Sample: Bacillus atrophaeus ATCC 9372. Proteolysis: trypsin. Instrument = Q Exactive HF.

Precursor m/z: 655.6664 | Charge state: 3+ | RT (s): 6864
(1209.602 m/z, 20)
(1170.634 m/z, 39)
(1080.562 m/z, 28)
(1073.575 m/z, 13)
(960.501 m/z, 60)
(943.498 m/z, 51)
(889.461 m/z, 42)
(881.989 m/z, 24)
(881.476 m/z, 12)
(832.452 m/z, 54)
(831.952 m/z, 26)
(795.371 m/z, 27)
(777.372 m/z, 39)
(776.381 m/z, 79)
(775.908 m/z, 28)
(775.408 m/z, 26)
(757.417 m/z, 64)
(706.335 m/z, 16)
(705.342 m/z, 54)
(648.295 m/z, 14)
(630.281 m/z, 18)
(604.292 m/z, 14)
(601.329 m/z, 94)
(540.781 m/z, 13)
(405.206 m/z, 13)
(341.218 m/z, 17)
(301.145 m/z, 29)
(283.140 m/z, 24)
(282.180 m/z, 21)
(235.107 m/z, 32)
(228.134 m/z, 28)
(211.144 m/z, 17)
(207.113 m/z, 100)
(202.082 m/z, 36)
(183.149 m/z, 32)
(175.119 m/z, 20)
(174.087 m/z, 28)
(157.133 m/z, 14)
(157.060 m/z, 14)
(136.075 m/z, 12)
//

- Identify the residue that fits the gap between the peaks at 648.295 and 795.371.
  The residue matching the gap of 147.076 is phenylalanine (F), residue mass 147.068.

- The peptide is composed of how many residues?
  Residues: 19.

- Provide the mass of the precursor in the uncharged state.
  Subtract 1.00728 from the m/z and multiply the result by 3: 1963.977 Da.

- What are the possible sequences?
  SFAGVDAFPIALATNDVEK
ID confidence: probable
Could also be: none

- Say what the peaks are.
  a2 at 207.11; int. AGV at 228.13; b2 at 235.11; int. PIA at 282.18; y5 at 604.29; b7-H2O at 630.28; b7 at 648.30; y6 at 705.34; y7 at 776.38; b8 at 795.37; y8 at 889.46; y9 at 960.50; y10 at 1073.58; y11 at 1170.63
Another precursor seems to contribute: NSVLNLLEHWGVPVTER/3 at m/z 655.02, with y1 at 175.12; b2 at 202.08; y3 at 405.21; y5 at 601.33; y7 at 757.42; y8 at 943.50; y9 at 1080.56; y10 at 1209.60